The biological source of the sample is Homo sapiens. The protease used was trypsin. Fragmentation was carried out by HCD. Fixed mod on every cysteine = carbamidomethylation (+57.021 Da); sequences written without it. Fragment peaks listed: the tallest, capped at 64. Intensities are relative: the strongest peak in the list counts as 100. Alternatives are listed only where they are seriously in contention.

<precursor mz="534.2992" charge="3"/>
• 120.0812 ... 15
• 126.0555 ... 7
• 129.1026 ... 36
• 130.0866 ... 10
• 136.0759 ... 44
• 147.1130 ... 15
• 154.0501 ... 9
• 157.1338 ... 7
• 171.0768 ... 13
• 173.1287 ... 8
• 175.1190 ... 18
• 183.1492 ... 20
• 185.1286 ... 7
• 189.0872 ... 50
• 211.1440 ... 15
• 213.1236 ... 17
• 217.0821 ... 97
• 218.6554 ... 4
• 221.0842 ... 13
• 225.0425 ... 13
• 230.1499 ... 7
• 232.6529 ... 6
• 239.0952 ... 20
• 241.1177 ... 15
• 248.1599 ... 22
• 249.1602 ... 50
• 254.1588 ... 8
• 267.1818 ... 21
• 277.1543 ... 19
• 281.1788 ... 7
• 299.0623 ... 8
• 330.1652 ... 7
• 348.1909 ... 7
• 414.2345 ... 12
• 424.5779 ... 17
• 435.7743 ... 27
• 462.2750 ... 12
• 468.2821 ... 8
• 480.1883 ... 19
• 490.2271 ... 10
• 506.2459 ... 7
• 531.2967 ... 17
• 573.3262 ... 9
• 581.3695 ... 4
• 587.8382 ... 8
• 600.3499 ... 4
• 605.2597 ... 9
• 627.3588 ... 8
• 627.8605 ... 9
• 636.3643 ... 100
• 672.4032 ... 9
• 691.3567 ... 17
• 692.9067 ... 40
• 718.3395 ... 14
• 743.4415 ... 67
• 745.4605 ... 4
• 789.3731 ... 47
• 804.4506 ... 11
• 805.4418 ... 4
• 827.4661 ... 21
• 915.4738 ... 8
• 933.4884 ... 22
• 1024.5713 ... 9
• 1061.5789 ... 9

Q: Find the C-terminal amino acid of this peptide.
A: It is lysine (K).

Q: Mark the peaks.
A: 147.1130 -> y1 +K, 248.1599 -> y2 +T, 506.2459 -> y4 +EE, 691.3567 -> y6 +GK, 804.4506 -> y7 +L, 933.4884 -> y8 +E, 1061.5789 -> y9 +K, 531.2967 -> y9++, 587.8382 -> y10++ +L, 636.3643 -> y11++ +P, 424.5779 -> y11+++, 692.9067 -> y12++ +L, 462.2750 -> y12+++, 217.0821 -> b2 +SE, 330.1652 -> b3 +L, 129.1026 -> y1-H2O, 130.0866 -> y1-NH3, 230.1499 -> y2-H2O, 915.4738 -> y8-H2O, 627.3588 -> y11-H2O++, 189.0872 -> a2, 468.2821 -> internal PLKE, 581.3695 -> internal PLKEL, 627.8605 -> y11-H2O++ isotope

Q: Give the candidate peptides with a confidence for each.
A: SELPLKELGKEETK (prob. 0.99)